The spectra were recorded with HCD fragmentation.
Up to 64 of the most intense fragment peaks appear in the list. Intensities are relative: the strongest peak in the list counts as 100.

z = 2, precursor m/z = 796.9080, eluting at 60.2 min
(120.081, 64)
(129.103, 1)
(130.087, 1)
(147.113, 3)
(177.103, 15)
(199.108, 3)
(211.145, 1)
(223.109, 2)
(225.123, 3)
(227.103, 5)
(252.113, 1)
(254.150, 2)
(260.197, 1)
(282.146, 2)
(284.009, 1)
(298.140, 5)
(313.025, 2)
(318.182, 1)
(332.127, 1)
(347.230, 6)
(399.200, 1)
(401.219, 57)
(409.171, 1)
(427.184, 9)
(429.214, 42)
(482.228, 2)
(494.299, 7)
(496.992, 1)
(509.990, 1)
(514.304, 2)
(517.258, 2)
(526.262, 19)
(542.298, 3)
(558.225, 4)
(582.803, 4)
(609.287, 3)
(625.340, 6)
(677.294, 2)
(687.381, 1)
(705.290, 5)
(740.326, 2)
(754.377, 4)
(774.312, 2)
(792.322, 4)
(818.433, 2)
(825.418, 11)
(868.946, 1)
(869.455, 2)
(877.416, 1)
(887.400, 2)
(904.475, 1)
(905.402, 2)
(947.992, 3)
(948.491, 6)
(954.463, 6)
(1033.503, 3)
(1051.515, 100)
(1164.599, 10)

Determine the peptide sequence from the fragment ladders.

Since the precursor at m/z 796.9080 has charge 2+, its neutral mass is 1591.801 Da.

Stepping through the y ions from the C-terminus, beginning from water plus a proton (19.018):
y1 147.113: +128.095 = K
y2 260.197: +113.084 = L/I
y3 347.230: +87.033 = S
y4 494.299: +147.069 = F
y5 625.340: +131.041 = M
y6 754.377: +129.037 = E
y7 825.418: +71.041 = A
y8 954.463: +129.045 = E
y9 1051.515: +97.052 = P
y10 1164.599: +113.084 = L/I
Subtracting the last y ion from MH+: 428.21 = a gap of unknown composition

b series, read from the N-terminus, starting from a proton (1.007):
b? 225.123: +224.116 = a gap of unknown composition
b? 282.146: +57.023 = G
b? 429.214: +147.068 = F
b? 542.298: +113.084 = L/I

Reading, N- to C-terminus: <gap 224.116>GFLPEAEMFSLK (unresolved stretches are given as masses). L is written for L/I.

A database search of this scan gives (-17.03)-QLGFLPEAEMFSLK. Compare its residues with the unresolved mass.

(-17.03)-QL accounts for the 224.116 gap (calc. 224.116).
Total: 1591.796 Da calculated, 1591.801 Da from the precursor.

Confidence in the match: 99%
Peak annotations:
120.081  immonium F
129.103  y1-H2O
130.087  y1-NH3
147.113  y1
199.108  int. PE-CO
211.145  int. LP
225.123  b2
227.103  int. PE
254.150  a3
260.197  y2
282.146  b3
298.140  int. PEA
318.182  int. LGF
332.127  int. AEM
347.230  y3
401.219  a4
427.184  int. PEAE
429.214  b4
494.299  y4
514.304  a5
517.258  y9-H2O²⁺
526.262  y9²⁺
542.298  b5
558.225  int. PEAEM
582.803  y10²⁺
625.340  y5
705.290  int. PEAEMF
754.377  y6
825.418  y7
954.463  y8
1033.503  y9-H2O
1051.515  y9
1164.599  y10